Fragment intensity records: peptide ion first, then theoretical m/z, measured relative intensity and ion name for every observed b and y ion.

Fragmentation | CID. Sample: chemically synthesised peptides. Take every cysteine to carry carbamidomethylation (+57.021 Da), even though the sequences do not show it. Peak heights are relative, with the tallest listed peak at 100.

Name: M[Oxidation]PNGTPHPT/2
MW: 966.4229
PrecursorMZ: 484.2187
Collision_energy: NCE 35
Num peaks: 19
217.118 100 y2
226.119 1 y4(2+)
245.095 31 b2
354.177 7 y3
359.138 7 b3
362.175 7 y7(2+)
376.163 16 b7(2+)
410.701 14 y8(2+)
416.160 19 b4
424.690 29 b8(2+)
451.230 50 y4
517.208 16 b5
552.278 10 y5
609.299 27 y6
614.260 2 b6
723.342 49 y7
751.319 79 b7
820.395 10 y8
848.372 2 b8

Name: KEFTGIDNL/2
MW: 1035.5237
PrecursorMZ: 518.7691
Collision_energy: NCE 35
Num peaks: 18
246.145 8 y2
258.145 2 b2
282.145 1 b5(2+)
338.687 1 b6(2+)
361.172 57 y3
396.200 1 b7(2+)
405.213 30 b3
453.222 33 b8(2+)
474.256 4 y4
506.261 20 b4
531.277 10 y5
563.282 5 b5
632.325 30 y6
676.366 100 b6
779.393 6 y7
791.393 22 b7
905.436 28 b8
908.436 1 y8

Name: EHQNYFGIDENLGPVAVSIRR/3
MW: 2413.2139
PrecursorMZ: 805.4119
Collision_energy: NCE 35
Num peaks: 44
266.172 2 y4(2+)
267.109 4 b2
315.706 1 y5(2+)
351.224 3 y6(2+)
395.167 3 b3
400.759 1 y7(2+)
410.175 1 b6(2+)
444.304 1 y3
449.285 3 y8(2+)
477.796 9 y9(2+)
495.227 1 b8(2+)
509.210 1 b4
531.336 1 y4
534.338 1 y10(2+)
552.741 1 b9(2+)
591.359 8 y11(2+)
617.262 1 b10(2+)
630.405 1 y5
655.881 37 y12(2+)
672.274 4 b5
674.284 1 b11(2+)
701.442 1 y6
713.394 24 y13(2+)
730.826 1 b12(2+)
769.936 8 y14(2+)
798.447 47 y15(2+)
800.510 1 y7
819.342 2 b6
857.397 1 b15(2+)
871.981 100 y16(2+)
876.363 1 b7
892.916 1 b16(2+)
897.563 1 y8
954.584 17 y9
985.966 1 b18(2+)
989.448 2 b8
1042.508 1 b19(2+)
1104.474 2 b9
1120.558 2 b20(2+)
1233.517 1 b10
1310.754 1 y12
1425.781 1 y13
1460.644 1 b12
1517.666 1 b13

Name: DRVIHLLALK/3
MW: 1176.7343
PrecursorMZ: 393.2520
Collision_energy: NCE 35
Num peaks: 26
147.113 8 y1
166.121 1 y3(2+)
186.106 1 b3(2+)
260.197 4 y2
272.135 1 b2
279.205 3 y5(2+)
311.177 56 b5(2+)
331.234 11 y3
347.734 13 y6(2+)
367.719 35 b6(2+)
371.204 4 b3
404.276 1 y7(2+)
424.261 38 b7(2+)
444.318 32 y4
453.810 1 y8(2+)
459.780 100 b8(2+)
484.288 26 b4
516.322 11 b9(2+)
531.861 1 y9(2+)
557.402 32 y5
621.347 21 b5
694.461 2 y6
734.431 3 b6
807.545 1 y7
847.515 1 b7
918.552 2 b8

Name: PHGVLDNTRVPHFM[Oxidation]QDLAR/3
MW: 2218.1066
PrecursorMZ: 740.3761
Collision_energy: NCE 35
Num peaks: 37
235.119 1 b2
246.156 1 y2
292.140 1 b3
310.164 3 b6(2+)
359.240 1 y3
367.185 1 b7(2+)
375.184 14 y6(2+)
391.209 4 b4
417.709 3 b8(2+)
474.267 2 y4
495.759 7 b9(2+)
504.293 4 b5
545.294 2 b10(2+)
565.774 13 y9(2+)
602.326 4 y5
615.308 100 y10(2+)
619.320 4 b6
662.349 9 b12(2+)
693.359 4 y11(2+)
733.363 4 b7
743.883 1 y12(2+)
749.361 1 y6
800.904 5 y13(2+)
809.401 79 b14(2+)
834.410 3 b8
858.418 4 y14(2+)
914.960 9 y15(2+)
930.944 2 b16(2+)
964.494 5 y16(2+)
987.486 5 b17(2+)
990.512 47 b9
1023.005 4 b18(2+)
1033.488 1 y8
1061.534 17 y18(2+)
1130.541 2 y9
1186.633 1 b11
1229.609 3 y10

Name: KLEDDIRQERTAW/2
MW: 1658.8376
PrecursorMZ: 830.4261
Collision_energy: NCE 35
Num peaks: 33
242.186 1 b2
276.134 1 y2
371.229 4 b3
377.182 1 y3
473.746 2 y7(2+)
486.256 11 b4
499.767 1 b8(2+)
530.288 100 y8(2+)
533.283 22 y4
564.288 2 b9(2+)
587.802 60 y9(2+)
601.283 37 b5
642.339 16 b10(2+)
645.315 26 y10(2+)
662.326 10 y5
692.863 6 b11(2+)
709.837 11 y11(2+)
714.367 16 b6
728.381 18 b12(2+)
766.379 25 y12(2+)
790.384 20 y6
870.468 8 b7
946.485 3 y7
998.527 4 b8
1059.569 62 y8
1127.569 21 b9
1174.596 17 y9
1283.670 1 b10
1289.623 2 y10
1384.718 1 b11
1418.666 1 y11
1455.755 1 b12
1531.750 1 y12

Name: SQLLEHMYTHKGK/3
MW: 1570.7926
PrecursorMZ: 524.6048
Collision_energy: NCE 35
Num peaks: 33
147.113 1 y1
204.134 1 y2
216.098 10 b2
235.148 1 y4(2+)
285.672 1 y5(2+)
329.182 3 b3
332.229 1 y3
354.687 1 b6(2+)
367.203 1 y6(2+)
420.208 1 b7(2+)
432.723 1 y7(2+)
442.266 1 b4
469.288 1 y4
501.253 11 y8(2+)
552.263 1 b9(2+)
565.774 4 y9(2+)
570.336 1 y5
571.309 1 b5
620.793 1 b10(2+)
622.316 24 y10(2+)
678.858 100 y11(2+)
684.840 1 b11(2+)
708.367 1 b6
713.351 1 b12(2+)
733.399 1 y6
742.888 1 y12(2+)
839.408 1 b7
864.440 1 y7
1001.499 1 y8
1002.471 1 b8
1103.519 1 b9
1130.541 1 y9
1240.578 1 b10

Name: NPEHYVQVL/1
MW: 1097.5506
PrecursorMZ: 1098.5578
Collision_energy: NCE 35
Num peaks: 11
341.146 1 b3
458.297 1 y4
478.204 5 b4
621.361 1 y5
641.268 16 b5
740.336 31 b6
758.420 26 y6
868.395 35 b7
887.462 4 y7
967.463 100 b8
984.515 8 y8

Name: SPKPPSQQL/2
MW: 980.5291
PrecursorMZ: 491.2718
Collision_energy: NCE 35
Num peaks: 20
185.092 5 b2
254.150 1 b5(2+)
260.160 10 y2
297.666 1 b6(2+)
313.187 21 b3
361.695 7 b7(2+)
388.219 1 y3
399.229 4 y7(2+)
410.240 2 b4
425.725 100 b8(2+)
447.756 6 y8(2+)
475.251 3 y4
507.293 1 b5
572.304 2 y5
594.325 3 b6
669.357 39 y6
722.383 32 b7
797.452 9 y7
850.442 3 b8
894.504 1 y8

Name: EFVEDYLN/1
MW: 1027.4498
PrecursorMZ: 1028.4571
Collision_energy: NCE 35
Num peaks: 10
376.187 2 b3
409.208 1 y3
505.229 3 b4
524.235 2 y4
620.256 9 b5
653.278 6 y5
752.346 5 y6
783.320 43 b6
896.404 100 b7
899.415 1 y7

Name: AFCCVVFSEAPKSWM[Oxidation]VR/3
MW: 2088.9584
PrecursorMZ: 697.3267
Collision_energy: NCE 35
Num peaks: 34
219.113 2 b2
274.187 1 y2
304.155 1 y4(2+)
347.671 1 y5(2+)
379.143 7 b3
411.718 1 y6(2+)
421.223 1 y3
460.245 3 y7(2+)
495.763 6 y8(2+)
539.174 2 b4
560.284 3 y9(2+)
603.800 8 y10(2+)
607.302 1 y4
638.242 5 b5
677.335 21 y11(2+)
726.869 35 y12(2+)
737.311 4 b6
742.339 1 b13(2+)
776.403 21 y13(2+)
822.429 1 y6
835.379 1 b14(2+)
856.418 62 y14(2+)
884.379 2 b7
908.896 1 b15(2+)
919.482 2 y7
936.434 100 y15(2+)
958.431 1 b16(2+)
971.411 1 b8
990.519 1 y8
1100.454 1 b9
1171.491 1 b10
1206.594 1 y10
1268.544 1 b11
1452.730 1 y12